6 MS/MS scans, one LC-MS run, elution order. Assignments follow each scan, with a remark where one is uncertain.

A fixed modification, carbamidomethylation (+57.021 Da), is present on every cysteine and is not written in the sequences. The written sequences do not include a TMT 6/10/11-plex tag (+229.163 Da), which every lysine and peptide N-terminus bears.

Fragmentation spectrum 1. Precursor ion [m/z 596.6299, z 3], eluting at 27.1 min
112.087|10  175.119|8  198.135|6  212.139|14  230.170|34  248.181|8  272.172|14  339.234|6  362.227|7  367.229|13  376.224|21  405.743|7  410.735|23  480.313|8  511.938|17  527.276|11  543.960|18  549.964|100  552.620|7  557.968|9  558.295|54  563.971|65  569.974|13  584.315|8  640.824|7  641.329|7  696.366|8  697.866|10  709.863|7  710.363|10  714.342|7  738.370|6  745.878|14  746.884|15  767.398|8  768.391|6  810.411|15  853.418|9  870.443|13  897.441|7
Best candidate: HLDRS(+79.97)PESERPR
Conf.: 99%
Runners-up: none
Marked peaks: {"imm. R-NH3": 112.087, "y(1)": 175.119, "cleaved tag": 230.170, "y(2)": 272.172, "a(1)": 339.234, "b(1)": 367.229, "b(4)²⁺": 376.224, "b(5)-H3PO4²⁺": 410.735, "b(2)": 480.313, "p-H3PO4³⁺": 563.971, "y(7)-NH3": 853.418, "y(7)": 870.443}

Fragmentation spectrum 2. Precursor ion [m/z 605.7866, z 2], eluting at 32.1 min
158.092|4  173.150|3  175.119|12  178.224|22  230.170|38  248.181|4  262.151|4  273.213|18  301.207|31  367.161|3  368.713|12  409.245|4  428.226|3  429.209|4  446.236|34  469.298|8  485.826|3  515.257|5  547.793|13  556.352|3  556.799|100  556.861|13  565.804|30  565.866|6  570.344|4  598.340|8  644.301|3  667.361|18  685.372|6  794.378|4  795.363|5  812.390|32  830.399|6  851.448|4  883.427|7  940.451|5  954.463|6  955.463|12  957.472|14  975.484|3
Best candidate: APAES(+79.97)PSSR
Conf.: 98%
Runners-up: none
Marked peaks: {"y(1)-NH3": 158.092, "y(1)": 175.119, "cleaved tag": 230.170, "y(2)": 262.151, "a(1)": 273.213, "b(1)": 301.207, "y(4)-H2O": 428.226, "y(4)-NH3": 429.209, "y(4)": 446.236, "b(3)": 469.298, "y(5)-H3PO4": 515.257, "p-H3PO4²⁺": 556.799, "a(4)": 570.344, "b(4)": 598.340, "y(6)-H3PO4": 644.301, "b(5)-H3PO4": 667.361, "y(8)-H3PO4": 812.390, "b(7)-H3PO4": 851.448}

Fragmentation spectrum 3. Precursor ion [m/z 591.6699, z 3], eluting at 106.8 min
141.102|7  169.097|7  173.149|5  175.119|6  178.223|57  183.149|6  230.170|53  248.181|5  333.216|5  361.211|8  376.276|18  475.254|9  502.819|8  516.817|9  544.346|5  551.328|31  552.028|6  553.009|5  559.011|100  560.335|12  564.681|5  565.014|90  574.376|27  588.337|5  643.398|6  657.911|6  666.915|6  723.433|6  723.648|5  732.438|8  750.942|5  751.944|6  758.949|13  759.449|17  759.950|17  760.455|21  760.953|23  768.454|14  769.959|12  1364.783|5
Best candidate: MNLSKS(+79.97)PTK
Conf.: 98%
Runners-up: none
Marked peaks: {"cleaved tag": 230.170, "a(1)": 333.216, "b(1)": 361.211, "y(1)": 376.276, "b(2)": 475.254, "b(5)²⁺": 516.817, "y(6)-H3PO4²⁺": 544.346, "b(6)-H3PO4²⁺": 551.328, "p-H3PO4³⁺": 559.011, "y(3)": 574.376, "b(3)": 588.337, "y(4)-H3PO4": 643.398, "y(8)-H3PO4²⁺": 657.911}

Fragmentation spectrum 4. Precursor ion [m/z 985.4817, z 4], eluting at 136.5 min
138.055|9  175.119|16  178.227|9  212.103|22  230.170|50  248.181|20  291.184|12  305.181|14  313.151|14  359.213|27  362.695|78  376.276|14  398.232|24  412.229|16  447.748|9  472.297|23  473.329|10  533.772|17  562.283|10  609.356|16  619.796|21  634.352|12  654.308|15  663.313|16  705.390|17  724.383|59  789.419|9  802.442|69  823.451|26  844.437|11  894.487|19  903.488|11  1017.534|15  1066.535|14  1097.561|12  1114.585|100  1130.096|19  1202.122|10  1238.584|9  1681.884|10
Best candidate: EIHDVAGDGDSLGSPGPTRS(+79.97)PSLGNVPNTPASTISAR
Conf.: 70%
Runners-up: EIHDVAGDGDSLGS(+79.97)PGPTRSPSLGNVPNTPASTISAR, 15%; EIHDVAGDGDSLGSPGPT(+79.97)RSPSLGNVPNTPASTISAR, 10%
Marked peaks (top candidate): {"y(1)": 175.119, "int PN": 212.103, "cleaved tag": 230.170, "b(3)²⁺": 305.181, "int PNT": 313.151, "b(1)": 359.213, "b(4)²⁺": 362.695, "b(5)²⁺": 412.229, "b(6)²⁺": 447.748, "b(2)": 472.297, "b(8)²⁺": 533.772, "b(9)²⁺": 562.283, "b(3)": 609.356, "b(10)²⁺": 619.796, "y(6)": 634.352, "b(11)-H2O²⁺": 654.308, "b(11)²⁺": 663.313, "y(7)": 705.390, "b(4)": 724.383, "y(8)": 802.442, "b(5)": 823.451, "b(6)": 894.487, "y(9)": 903.488, "y(10)": 1017.534, "b(8)": 1066.535, "y(11)-NH3": 1097.561, "y(11)": 1114.585, "y(23)-H3PO4²⁺": 1130.096, "y(25)-H3PO4²⁺": 1202.122, "b(10)": 1238.584, "y(17)": 1681.884}

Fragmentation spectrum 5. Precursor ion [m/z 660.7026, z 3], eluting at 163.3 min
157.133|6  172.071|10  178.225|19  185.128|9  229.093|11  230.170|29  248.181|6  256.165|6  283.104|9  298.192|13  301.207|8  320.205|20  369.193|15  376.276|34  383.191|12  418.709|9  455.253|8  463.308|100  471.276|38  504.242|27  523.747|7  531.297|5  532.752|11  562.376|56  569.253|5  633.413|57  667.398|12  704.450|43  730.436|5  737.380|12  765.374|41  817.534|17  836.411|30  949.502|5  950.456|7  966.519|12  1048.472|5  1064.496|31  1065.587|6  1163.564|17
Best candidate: ATS(+79.97)PVANGGVLAAVSK
Conf.: 85%
Runners-up: AT(+79.97)SPVANGGVLAAVSK, 15%
Marked peaks (top candidate): {"int LA-CO": 157.133, "int NG": 172.071, "int LA": 185.128, "int NGG": 229.093, "cleaved tag": 230.170, "int LAA": 256.165, "b(1)": 301.207, "y(1)": 376.276, "y(2)": 463.308, "b(3)-H3PO4": 471.276, "y(3)": 562.376, "b(3)": 569.253, "y(4)": 633.413, "b(5)-H3PO4": 667.398, "y(5)": 704.450, "a(5)": 737.380, "b(5)": 765.374, "y(6)": 817.534, "b(6)": 836.411, "b(7)": 950.456, "b(9)-H3PO4": 966.519, "b(9)": 1064.496, "b(10)-H3PO4": 1065.587, "b(10)": 1163.564}

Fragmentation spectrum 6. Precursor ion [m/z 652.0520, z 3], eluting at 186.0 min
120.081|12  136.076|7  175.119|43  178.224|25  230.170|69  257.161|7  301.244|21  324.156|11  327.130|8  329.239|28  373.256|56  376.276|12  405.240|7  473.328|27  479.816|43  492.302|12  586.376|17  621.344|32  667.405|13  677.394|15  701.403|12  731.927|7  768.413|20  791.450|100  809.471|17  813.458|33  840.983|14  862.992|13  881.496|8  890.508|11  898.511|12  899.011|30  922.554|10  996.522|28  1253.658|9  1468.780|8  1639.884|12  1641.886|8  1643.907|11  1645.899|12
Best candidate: VYEFLDKLDVVR
Conf.: 99%
Runners-up: none
Marked peaks: {"imm. F": 120.081, "imm. Y": 136.076, "y(1)": 175.119, "cleaved tag": 230.170, "y(2)-NH3": 257.161, "a(1)": 301.244, "b(1)": 329.239, "y(3)": 373.256, "y(6)²⁺": 479.816, "b(2)": 492.302, "int LDK": 586.376, "b(3)": 621.344, "y(9)²⁺": 667.405, "b(7)²⁺": 677.394, "int DKLD": 701.403, "y(10)²⁺": 731.927, "b(4)": 768.413, "b(9)²⁺": 791.450, "y(11)²⁺": 813.458, "b(10)²⁺": 840.983, "b(5)": 881.496, "b(6)": 996.522}

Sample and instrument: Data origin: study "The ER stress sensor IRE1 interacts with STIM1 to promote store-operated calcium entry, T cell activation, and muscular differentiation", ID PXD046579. The sample derives from Mus musculus. Experimental condition: strain: mouse embryonic fibroblasts; material: cells; medium: 25 mM glucose medium; extract: Fe-NTA phosphopeptide enrichment; mixed genotypes: IRE1 knockout and IRE1 knockout with IRE1-HA re-expression. Digestion enzyme: trypsin. The fragmentation method was HCD, and the measurements were made on Orbitrap Fusion Lumos.